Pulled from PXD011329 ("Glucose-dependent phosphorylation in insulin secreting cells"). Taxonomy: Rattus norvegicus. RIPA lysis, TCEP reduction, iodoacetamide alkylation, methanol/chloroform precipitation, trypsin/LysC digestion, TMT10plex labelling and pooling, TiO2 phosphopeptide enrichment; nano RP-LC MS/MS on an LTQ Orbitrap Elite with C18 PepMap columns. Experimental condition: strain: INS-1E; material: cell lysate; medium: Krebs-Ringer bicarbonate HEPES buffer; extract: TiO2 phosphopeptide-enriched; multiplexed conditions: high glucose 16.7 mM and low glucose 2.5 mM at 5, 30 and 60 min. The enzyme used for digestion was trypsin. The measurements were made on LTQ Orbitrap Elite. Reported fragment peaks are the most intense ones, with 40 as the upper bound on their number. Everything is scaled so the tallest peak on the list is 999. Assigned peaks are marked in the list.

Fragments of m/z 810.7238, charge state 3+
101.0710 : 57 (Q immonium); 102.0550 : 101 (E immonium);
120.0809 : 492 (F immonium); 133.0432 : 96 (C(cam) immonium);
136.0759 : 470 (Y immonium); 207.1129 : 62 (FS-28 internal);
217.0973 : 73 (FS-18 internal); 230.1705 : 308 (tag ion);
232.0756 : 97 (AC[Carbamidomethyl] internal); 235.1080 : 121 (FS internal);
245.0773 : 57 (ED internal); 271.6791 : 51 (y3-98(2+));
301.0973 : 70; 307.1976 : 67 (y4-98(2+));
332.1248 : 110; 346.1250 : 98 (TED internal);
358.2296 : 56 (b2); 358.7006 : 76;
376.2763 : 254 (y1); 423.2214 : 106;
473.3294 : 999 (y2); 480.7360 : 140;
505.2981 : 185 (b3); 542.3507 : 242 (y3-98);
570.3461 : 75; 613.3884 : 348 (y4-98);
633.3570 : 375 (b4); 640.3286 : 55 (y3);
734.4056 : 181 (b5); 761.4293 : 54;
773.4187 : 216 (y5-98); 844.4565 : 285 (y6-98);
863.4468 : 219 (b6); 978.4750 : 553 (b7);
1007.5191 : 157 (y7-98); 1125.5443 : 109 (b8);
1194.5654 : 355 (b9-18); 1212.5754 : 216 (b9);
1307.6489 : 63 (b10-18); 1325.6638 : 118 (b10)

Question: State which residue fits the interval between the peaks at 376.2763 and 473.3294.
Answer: A residue mass of 97.0528, that of proline (P), matches the observed gap of 97.0531.

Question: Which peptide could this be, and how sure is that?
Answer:
1. [TMT6plex]-AGFQTEDFSLYAC[Carbamidomethyl]AS[Phospho]PK[TMT6plex] (99%)

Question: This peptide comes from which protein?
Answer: non-specific serine/threonine protein kinase (Braf, A0ABK0LDY4), residues 806 to 822.

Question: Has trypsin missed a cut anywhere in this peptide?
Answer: Zero.